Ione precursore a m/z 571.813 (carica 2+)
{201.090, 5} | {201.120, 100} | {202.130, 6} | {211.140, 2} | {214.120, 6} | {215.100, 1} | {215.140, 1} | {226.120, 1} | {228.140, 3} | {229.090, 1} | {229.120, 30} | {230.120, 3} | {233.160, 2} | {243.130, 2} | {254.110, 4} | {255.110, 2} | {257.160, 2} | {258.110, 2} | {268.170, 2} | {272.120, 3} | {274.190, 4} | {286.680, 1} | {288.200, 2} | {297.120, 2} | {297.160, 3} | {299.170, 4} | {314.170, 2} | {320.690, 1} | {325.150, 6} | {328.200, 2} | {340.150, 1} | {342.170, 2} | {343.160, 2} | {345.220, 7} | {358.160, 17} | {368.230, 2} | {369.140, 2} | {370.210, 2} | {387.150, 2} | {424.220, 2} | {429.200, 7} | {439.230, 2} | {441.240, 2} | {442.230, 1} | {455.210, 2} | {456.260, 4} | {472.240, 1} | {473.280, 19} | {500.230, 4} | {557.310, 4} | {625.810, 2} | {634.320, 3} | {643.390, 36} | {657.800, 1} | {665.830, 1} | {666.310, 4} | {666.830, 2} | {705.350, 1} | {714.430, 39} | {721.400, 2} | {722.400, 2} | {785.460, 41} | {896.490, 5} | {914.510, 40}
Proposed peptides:
1. DIEAAAVQAVR | 99%
Formula: C48H83N15O17 | Calculated monoisotopic mass: 1141.6091 Da | Explained intensity: 80% | Bond coverage: 8 of 10 | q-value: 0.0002 | Protein's organism: Rattus norvegicus | Observed mass: 1141.611 Da
Fragment annotation:
{201.090, 5} <n/a> | {201.120, 100} <a2> | {202.130, 6} <n/a> | {211.140, 2} <n/a> | {214.120, 6} <int(AAA)> | {215.100, 1} <n/a> | {215.140, 1} <n/a> | {226.120, 1} <n/a> | {228.140, 3} <n/a> | {229.090, 1} <n/a> | {229.120, 30} <b2> | {230.120, 3} <n/a> | {233.160, 2} <n/a> | {243.130, 2} <n/a> | {254.110, 4} <n/a> | {255.110, 2} <n/a> | {257.160, 2} <y2-NH3> | {258.110, 2} <n/a> | {268.170, 2} <n/a> | {272.120, 3} <n/a> | {274.190, 4} <y2> | {286.680, 1} <y5 2+> | {288.200, 2} <n/a> | {297.120, 2} <n/a> | {297.160, 3} <n/a> | {299.170, 4} <int(AVQ)> | {314.170, 2} <int(IEA)> | {320.690, 1} <n/a> | {325.150, 6} <n/a> | {328.200, 2} <y3-NH3> | {340.150, 1} <b3-H2O> | {342.170, 2} <n/a> | {343.160, 2} <int(EAAA)> | {345.220, 7} <y3> | {358.160, 17} <b3> | {368.230, 2} <n/a> | {369.140, 2} <n/a> | {370.210, 2} <int(AAVQ)> | {387.150, 2} <n/a> | {424.220, 2} <n/a> | {429.200, 7} <b4> | {439.230, 2} <n/a> | {441.240, 2} <n/a> | {442.230, 1} <n/a> | {455.210, 2} <n/a> | {456.260, 4} <y4-NH3> | {472.240, 1} <a5> | {473.280, 19} <y4> | {500.230, 4} <b5> | {557.310, 4} <n/a> | {625.810, 2} <n/a> | {634.320, 3} <n/a> | {643.390, 36} <y6> | {657.800, 1} <n/a> | {665.830, 1} <n/a> | {666.310, 4} <n/a> | {666.830, 2} <n/a> | {705.350, 1} <n/a> | {714.430, 39} <y7> | {721.400, 2} <n/a> | {722.400, 2} <n/a> | {785.460, 41} <y8> | {896.490, 5} <y9-H2O> | {914.510, 40} <y9>

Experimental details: Organism of origin: Rattus norvegicus. The study compares the hepatotoxicity of 3-n-butylphthalide and its major metabolites in primary human and rat hepatocytes, and maps covalent protein adducts formed by the reactive metabolite 3-OH-NBP. It also tests whether glutathione or N-acetylcysteine reduces these adducts. The single deposited run appears to be a control sample from rat hepatocytes. enzyme=trypsin. The instrument used was Q Exactive HF-X.